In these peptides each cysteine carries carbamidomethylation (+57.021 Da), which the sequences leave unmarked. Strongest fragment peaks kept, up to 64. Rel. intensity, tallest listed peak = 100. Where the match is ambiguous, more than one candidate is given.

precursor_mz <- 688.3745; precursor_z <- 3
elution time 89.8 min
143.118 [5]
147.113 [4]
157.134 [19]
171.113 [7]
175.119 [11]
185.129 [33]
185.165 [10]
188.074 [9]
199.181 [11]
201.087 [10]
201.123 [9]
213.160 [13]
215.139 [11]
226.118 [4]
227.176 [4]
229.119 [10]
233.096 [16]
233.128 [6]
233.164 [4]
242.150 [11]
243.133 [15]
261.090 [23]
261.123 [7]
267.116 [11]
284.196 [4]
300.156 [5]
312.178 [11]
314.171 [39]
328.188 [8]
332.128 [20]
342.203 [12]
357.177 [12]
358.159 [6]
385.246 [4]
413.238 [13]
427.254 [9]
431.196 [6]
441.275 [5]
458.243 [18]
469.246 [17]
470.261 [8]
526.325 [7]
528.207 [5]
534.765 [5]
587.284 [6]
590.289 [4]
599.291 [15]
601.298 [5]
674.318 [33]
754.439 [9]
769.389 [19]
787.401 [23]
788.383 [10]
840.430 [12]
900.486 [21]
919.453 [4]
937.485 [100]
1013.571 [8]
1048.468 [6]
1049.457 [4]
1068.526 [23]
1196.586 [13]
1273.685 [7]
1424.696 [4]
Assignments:
y9: 937.485
b3: 314.171
b2: 185.129
y10: 1068.526
a2: 157.134
y7: 769.389
y9^2+: 469.246
y5: 599.291
int(EL): 243.133
int(AELV): 413.238
y11: 1196.586
int(LV): 213.160
int(DIQ): 357.177
int(ELV): 342.203
y8: 840.430
int(IQ): 242.150
int(EL-CO): 215.139
y2: 312.178
y1: 175.119
int(AE): 201.087
int(LV-CO): 185.165
int(LD): 229.119
int(LS): 201.123
b7: 754.439
b4: 427.254
int(VLD): 328.188
int(LDIQ): 470.261
b5: 526.325
int(GL): 171.113
y10^2+: 534.765
int(GL-CO): 143.118
y13: 1424.696
y11-NH3^2+: 590.289
int(PAG): 226.118
Candidates:
#1 IAELVLDIQMPAGLSAEHR (0.90)
PTMs: none
Molecular formula: C90H151N25O28S
Monoisotopic mass: 2062.0881 Da
Precursor error: +6.6 ppm
Intensity explained: 63%
Precursor neutral mass: 2062.102 Da
Order not shown by the fragments: I1-A2, G13-L14, S15-E17

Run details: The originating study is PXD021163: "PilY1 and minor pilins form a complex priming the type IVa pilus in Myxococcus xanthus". Sample: Myxococcus xanthus DK 1622. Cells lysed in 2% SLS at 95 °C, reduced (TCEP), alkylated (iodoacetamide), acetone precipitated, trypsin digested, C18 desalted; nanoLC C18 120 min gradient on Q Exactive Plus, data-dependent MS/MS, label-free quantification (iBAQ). Experimental condition: strain: DK1622 derivative. Enzyme: trypsin.